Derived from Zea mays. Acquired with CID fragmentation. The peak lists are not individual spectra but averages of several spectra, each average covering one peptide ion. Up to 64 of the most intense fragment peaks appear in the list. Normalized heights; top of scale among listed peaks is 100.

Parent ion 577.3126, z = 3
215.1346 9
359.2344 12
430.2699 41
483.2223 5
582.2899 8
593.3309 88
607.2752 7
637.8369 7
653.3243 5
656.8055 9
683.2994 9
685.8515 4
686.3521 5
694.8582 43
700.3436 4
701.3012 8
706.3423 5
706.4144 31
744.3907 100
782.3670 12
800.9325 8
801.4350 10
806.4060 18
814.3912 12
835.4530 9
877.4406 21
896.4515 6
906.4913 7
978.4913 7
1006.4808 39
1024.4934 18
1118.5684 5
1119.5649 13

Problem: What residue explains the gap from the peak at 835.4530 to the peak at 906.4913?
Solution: The residue mass of alanine (A) is 71.0371, which matches the gap of 71.0383.

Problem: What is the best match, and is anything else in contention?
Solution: EIVNRPDAEIYAALR
Assignment confidence: high

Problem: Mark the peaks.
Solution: 215.1346 is a2 | 359.2344 is y3 | 430.2699 is y4 | 483.2223 is internal-NRPD | 593.3309 is y5 | 637.8369 is y11++ | 685.8515 is y12-H2O++ | 686.3521 is y12-H2O++ isotope | 694.8582 is y12++ | 706.4144 is y6 | 744.3907 is y13++ | 800.9325 is y14++ | 801.4350 is y14++ isotope | 806.4060 is b7-H2O | 835.4530 is y7 | 877.4406 is b8-H2O | 906.4913 is y8 | 1006.4808 is b9-H2O | 1024.4934 is b9 | 1118.5684 is y10 | 1119.5649 is b10-H2O

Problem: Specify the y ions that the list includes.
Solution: y3, y4, y5, y6, y7, y8, y10, y11, y12, y13 and y14.

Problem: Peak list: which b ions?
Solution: b9.

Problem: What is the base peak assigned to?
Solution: The identity of the m/z 744.3907 peak is y13++: the last 13 residues (VNRPDAEIYAALR), charge 2+.

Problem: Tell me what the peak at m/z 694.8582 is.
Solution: m/z 694.8582 is assigned as y12++, that is, the last 12 residues (NRPDAEIYAALR), charge 2+.